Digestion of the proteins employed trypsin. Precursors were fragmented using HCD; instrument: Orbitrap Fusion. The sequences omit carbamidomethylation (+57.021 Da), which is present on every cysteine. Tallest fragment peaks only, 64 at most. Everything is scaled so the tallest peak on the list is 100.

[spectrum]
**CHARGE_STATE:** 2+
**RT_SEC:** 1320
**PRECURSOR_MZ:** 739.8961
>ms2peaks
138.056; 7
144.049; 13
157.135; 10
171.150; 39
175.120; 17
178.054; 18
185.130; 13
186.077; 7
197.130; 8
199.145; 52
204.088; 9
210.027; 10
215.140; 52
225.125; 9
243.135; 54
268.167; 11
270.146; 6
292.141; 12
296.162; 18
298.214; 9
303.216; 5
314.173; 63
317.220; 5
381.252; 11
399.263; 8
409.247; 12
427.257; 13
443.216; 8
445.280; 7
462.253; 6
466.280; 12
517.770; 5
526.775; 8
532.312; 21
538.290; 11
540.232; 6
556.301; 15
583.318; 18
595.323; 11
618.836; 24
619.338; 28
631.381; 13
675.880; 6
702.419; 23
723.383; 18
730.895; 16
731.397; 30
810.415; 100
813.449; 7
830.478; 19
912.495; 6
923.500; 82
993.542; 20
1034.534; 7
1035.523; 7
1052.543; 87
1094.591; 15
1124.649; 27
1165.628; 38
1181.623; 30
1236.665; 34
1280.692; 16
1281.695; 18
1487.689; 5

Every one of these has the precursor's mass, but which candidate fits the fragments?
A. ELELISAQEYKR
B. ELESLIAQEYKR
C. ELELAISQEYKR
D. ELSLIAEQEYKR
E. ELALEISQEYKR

E - ELALEISQEYKR. Number of matched b and y ions: 8 for A, 8 for B, 12 for C, 8 for D and 18 for E.

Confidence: 0.99
Ion assignments: 157.135 is LA-CO internal, 175.120 is y1, 185.130 is LA internal, 215.140 is a2, 225.125 is b2-H2O, 243.135 is b2, 296.162 is b3-H2O, 298.214 is LAL internal, 303.216 is y2, 314.173 is b3, 399.263 is a4, 409.247 is b4-H2O, 427.257 is b4, 462.253 is y7++, 466.280 is y3, 517.770 is y8-H2O++, 526.775 is y8++, 538.290 is b5-H2O, 556.301 is b5, 583.318 is y9++, 595.323 is y4, 618.836 is y10++, 619.338 is y10++ isotope, 723.383 is y5, 730.895 is precursor-H2O++, 810.415 is y6, 923.500 is y7, 1034.534 is y8-H2O, 1035.523 is y8-NH3, 1052.543 is y8, 1165.628 is y9, 1236.665 is y10